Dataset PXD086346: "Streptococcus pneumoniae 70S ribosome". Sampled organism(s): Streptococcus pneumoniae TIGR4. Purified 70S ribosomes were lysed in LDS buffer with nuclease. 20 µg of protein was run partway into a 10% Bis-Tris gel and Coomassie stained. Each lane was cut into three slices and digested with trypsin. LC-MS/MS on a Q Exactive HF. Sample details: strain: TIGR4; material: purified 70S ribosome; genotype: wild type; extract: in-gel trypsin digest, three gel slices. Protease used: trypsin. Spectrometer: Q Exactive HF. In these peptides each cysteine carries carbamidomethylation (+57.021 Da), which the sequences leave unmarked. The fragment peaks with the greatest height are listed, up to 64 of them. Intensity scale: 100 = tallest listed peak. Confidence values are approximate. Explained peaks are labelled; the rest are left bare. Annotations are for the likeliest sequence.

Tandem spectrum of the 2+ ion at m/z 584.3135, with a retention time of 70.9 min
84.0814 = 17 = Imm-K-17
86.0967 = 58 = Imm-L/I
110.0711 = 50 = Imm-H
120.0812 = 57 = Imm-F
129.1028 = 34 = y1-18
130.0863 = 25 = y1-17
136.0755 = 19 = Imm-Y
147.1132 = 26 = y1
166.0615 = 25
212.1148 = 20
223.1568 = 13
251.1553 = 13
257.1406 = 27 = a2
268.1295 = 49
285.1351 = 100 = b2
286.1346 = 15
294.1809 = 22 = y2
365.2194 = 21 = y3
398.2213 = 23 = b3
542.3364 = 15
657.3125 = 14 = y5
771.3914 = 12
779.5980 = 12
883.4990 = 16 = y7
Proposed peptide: FHLLYEAFK
Est. probability: 0.99
PTMs: none | Monoisotopic mass: 1166.6124 Da | Error: +0.0 ppm | Backbone bonds with an ion: 6 of 8 | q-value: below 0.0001 | Organism: Streptococcus pneumoniae | Measured neutral mass: 1166.612 Da | Order taken from the database: F1-H2, Y5-E6